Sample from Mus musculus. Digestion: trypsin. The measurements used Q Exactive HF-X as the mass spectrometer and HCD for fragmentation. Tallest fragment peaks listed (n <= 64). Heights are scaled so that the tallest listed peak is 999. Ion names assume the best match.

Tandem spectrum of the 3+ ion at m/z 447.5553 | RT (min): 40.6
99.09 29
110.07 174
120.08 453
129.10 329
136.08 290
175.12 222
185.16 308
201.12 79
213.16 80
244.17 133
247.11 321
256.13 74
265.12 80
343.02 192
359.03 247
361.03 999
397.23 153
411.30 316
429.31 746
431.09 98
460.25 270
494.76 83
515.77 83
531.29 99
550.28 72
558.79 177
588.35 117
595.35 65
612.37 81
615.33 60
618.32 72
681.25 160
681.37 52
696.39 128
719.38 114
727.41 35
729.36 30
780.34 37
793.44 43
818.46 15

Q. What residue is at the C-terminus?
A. R, arginine.

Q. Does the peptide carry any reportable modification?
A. No, none to report.

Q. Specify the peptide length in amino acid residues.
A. 11 residues.

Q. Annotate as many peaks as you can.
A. 175.12 -> y1 +R, 460.25 -> y4 +GLD, 588.35 -> y5 +K, 719.38 -> y6 +M, 818.46 -> y7 +V, 515.77 -> y9-H2O^2, 265.12 -> a2, 136.08 -> immonium Y

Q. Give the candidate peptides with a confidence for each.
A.
* EYETVMKGLDR [99%]

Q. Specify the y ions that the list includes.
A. y1, y4, y5, y6 and y7.

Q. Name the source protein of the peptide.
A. Cleavage stimulation factor subunit 3 (Cstf3, Q99LI7), residues 222 to 232.

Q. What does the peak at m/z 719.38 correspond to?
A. At m/z 719.38 the ion is y6, which denotes the last 6 residues (MKGLDR), charge 1+.

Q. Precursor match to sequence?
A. Calculation gives m/z 447.5553, hence an error of -0.1 ppm.